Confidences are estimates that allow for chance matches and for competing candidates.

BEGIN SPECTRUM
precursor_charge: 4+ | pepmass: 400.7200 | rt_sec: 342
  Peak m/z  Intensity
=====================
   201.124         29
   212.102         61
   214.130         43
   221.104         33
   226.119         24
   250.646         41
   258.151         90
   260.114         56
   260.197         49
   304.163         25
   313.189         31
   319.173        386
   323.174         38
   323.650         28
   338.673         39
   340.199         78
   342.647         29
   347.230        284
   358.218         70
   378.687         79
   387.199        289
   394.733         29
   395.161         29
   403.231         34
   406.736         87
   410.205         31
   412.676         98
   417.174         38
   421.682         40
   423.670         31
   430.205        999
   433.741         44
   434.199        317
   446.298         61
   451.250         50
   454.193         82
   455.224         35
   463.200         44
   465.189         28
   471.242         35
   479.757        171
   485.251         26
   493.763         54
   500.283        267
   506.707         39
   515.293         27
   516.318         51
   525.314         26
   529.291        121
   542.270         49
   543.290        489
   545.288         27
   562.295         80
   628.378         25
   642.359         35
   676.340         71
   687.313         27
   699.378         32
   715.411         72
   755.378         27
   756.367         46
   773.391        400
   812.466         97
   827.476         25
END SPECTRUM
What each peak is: 212.10: int PN, 214.13: b2+, 226.12: y6+++, 319.17: y3+, 338.67: y6++, 340.20: int KPN, 378.69: y7-NH3++, 387.20: y7++, 417.17: y4-NH3+, 430.21: b4+, 434.20: y4+, 451.25: y8++, 455.22: int PNKN[Deamidated], 471.24: y9-NH3++, 479.76: y9++, 515.29: a5+, 529.29: y10++, 543.29: b5+, 562.30: y5+, 642.36: b6+, 676.34: y6+, 699.38: b7+, 755.38: y7-H2O+, 756.37: y7-NH3+, 773.39: y7+, 827.48: b8+
Leading candidate: GRTDIVGKPNKN[Deamidated]GSR
How sure: confident, 99%
Theoretical neutral mass: 1598.8489 Da
Share of listed intensity explained: 65%
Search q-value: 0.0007
Observed mass: 1598.851 Da

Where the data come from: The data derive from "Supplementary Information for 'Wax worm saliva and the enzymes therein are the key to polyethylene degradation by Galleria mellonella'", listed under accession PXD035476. Sample origin: Galleria mellonella. enzyme=trypsin. MS/MS acquired on Q Exactive HF.